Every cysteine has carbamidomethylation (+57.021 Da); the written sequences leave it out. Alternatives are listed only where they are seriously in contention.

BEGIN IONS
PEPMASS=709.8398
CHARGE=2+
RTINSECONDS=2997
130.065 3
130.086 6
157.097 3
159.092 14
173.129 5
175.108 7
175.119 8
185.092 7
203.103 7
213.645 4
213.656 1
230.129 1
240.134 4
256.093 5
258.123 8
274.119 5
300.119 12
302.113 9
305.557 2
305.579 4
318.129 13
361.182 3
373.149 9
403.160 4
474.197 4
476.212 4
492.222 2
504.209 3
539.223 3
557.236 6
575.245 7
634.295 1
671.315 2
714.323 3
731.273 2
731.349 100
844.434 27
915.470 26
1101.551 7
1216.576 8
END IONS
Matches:
* TTDWALPAAMGER	99%
Modifications: none | Molecular formula: C61H95N17O20S | Error: -0.7 ppm | Bond coverage: 9 of 12 | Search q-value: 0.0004 | Protein's organism: Mus musculus | Observed mass: 1417.665 Da
Fragment annotation: 175.12 -> y1+, 361.18 -> y3+, 492.22 -> y4+, 634.30 -> y6+, 731.35 -> y7+, 844.43 -> y8+, 915.47 -> y9+, 1101.55 -> y10+, 1216.58 -> y11+, 203.10 -> b2+, 318.13 -> b3+, 504.21 -> b4+, 575.25 -> b5+, 714.32 -> y7-NH3+, 185.09 -> b2-H2O+, 300.12 -> b3-H2O+, 557.24 -> b5-H2O+, 175.11 -> a2+, 476.21 -> a4+, 230.13 -> WA-CO internal, 240.13 -> PAA internal, 258.12 -> WA internal, 274.12 -> AAM internal, 302.11 -> DW internal, 373.15 -> DWA internal, 403.16 -> TDW internal, 474.20 -> TDWA internal, 159.09 -> W immonium

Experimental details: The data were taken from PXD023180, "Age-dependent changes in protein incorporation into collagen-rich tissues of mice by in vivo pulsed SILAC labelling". In terms of species, the sample is from Mus musculus. Recorded for this sample: treatment: pulsed SILAC heavy lysine diet. The digestion used trypsin. Fragmentation = HCD.